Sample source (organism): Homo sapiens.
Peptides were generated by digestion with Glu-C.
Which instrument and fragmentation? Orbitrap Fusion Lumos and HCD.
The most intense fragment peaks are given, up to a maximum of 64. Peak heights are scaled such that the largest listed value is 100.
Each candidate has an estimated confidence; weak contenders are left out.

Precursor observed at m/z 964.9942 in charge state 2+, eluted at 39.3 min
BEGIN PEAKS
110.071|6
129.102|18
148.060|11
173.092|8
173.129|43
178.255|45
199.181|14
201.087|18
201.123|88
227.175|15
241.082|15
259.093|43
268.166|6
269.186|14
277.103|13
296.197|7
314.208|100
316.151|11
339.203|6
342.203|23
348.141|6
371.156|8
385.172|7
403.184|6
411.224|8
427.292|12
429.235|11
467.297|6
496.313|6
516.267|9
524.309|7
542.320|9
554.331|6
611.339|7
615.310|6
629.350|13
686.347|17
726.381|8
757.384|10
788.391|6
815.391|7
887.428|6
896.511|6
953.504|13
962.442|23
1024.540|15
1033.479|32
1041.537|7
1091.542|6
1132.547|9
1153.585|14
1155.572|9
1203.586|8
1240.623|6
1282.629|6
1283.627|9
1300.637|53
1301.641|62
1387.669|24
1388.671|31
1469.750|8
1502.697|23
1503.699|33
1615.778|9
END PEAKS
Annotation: 148.060 -> y1; 277.103 -> y2; 348.141 -> y3; 962.442 -> y9; 1033.479 -> y10; 1132.547 -> y11; 1203.586 -> y12; 1300.637 -> y13; 1387.669 -> y14; 1502.697 -> y15; 1615.778 -> y16; 201.123 -> b2; 314.208 -> b3; 427.292 -> b4; 542.320 -> b5; 629.350 -> b6; 896.511 -> b9; 259.093 -> y2-H2O; 1282.629 -> y13-H2O; 296.197 -> b3-H2O; 524.309 -> b5-H2O; 611.339 -> b6-H2O; 173.129 -> a2; 173.092 -> internal AE-CO; 199.181 -> internal LL-CO; 201.087 -> internal AE; 227.175 -> internal LL; 268.166 -> internal PAV; 316.151 -> internal LDS; 339.203 -> internal PAVA; 342.203 -> internal LLD; 371.156 -> internal DSPA; 429.235 -> internal LLDS; 467.297 -> internal PAVAK; 554.331 -> internal PAVAKS; 1301.641 -> y13 isotope; 1388.671 -> y14 isotope; 1503.699 -> y15 isotope
Suggested sequence: SLLLDSPAVAKSGDNLAEE - 99%
Chemical formula: C82H137N21O32; Precursor error: -0.0 ppm; Cleavages seen: 12 of 18; Neutral mass: 1927.974 Da; Order not shown by the fragments: S1-L2, K11-L16